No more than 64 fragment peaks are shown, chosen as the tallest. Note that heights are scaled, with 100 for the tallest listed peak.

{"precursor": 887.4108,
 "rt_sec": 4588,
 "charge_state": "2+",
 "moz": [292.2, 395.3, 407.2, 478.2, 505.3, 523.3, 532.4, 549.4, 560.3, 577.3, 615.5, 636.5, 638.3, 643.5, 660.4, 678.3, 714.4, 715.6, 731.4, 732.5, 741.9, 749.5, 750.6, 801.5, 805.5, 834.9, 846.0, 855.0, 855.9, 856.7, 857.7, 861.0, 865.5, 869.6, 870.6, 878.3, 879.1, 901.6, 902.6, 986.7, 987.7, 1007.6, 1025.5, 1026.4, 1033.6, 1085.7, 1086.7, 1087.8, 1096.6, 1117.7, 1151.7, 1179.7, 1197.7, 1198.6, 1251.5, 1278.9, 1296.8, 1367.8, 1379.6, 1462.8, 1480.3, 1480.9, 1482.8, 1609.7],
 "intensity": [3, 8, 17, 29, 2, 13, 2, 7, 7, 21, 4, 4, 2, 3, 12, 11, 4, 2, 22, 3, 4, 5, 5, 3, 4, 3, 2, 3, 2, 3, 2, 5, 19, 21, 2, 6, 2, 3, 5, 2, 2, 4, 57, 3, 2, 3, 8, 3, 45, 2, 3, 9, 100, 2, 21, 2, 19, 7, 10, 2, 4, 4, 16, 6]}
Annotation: y3 +TFK 395.3, y4 +Q 523.3, y5 +I 636.5, y6 +N 750.6, y7 +D 865.5, y8 +C[+57.0215] 1025.5, y9 +A 1096.6, y10 +T 1197.7, y11 +V 1296.8, y12 +A 1367.8, y13 +D 1482.8, y13^2+ 741.9, b2 +[+57.0215]-YA 292.2, b3 +D 407.2, b4 +A 478.2, b5 +V 577.3, b6 +T 678.3, b7 +A 749.5, b11 1251.5, b12 +Q 1379.6, y4-H2O 505.3, y8-H2O 1007.6, y10-H2O 1179.7, b5-NH3 560.3, b6-H2O 660.4, b7-H2O 731.4, b13-H2O 1462.8, b14-H2O 1609.7, a5 549.4, y8 isotope 1026.4, y10 isotope 1198.6
Possible sequences:
* [+57.0215]-YADAVTAC[+57.0215]DNIQTFK [0.70]
Neutral mass: 1772.807 Da

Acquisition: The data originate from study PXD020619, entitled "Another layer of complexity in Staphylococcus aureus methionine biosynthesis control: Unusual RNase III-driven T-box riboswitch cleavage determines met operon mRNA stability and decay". Biological source: Staphylococcus aureus subsp. aureus str. Newman. Recorded for this sample: strain: Newman; material: cells; medium: chemically defined medium without methionine; treatment: methionine addition after methionine deprivation; dose: 10 mM methionine; time: 240 min after methionine addition; method: Orbitrap Elite, label-free. Peptides were generated by digestion with trypsin. Precursors were fragmented using CID. Low-resolution MS/MS; allow 0.5 m/z on fragment masses.